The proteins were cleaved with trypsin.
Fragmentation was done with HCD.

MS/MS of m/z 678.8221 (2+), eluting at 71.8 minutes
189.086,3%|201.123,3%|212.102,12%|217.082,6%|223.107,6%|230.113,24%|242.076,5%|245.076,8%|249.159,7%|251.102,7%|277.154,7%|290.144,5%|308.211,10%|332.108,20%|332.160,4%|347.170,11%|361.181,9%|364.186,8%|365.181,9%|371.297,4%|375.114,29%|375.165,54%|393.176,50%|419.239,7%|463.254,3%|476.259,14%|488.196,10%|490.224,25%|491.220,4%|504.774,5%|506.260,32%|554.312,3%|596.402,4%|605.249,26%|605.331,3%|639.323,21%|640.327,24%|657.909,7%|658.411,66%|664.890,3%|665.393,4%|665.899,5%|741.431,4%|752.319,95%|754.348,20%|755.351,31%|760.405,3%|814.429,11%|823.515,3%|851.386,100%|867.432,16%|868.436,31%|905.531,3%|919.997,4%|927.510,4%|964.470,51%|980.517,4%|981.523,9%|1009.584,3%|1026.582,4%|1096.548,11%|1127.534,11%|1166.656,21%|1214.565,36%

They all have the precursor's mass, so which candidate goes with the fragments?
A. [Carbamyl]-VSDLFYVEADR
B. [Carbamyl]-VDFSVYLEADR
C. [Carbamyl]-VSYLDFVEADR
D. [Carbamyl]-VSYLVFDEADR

Candidate D.

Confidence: 0.99
Fragment matches:
851.39  y7
752.32  y6
375.17  b3-18
964.47  y8
393.18  b3
1214.57  y10
506.26  b4
605.25  y5
490.22  y4
230.11  b2
212.10  b2-18
1127.53  y9
365.18  a3
361.18  y3
245.08  int. DE
364.19  int. SYL
249.16  int. YL-28
277.15  int. YL
251.10  int. SY
223.11  int. SY-28
217.08  int. DE-28
290.14  y2
605.33  b5
463.25  int. SYLV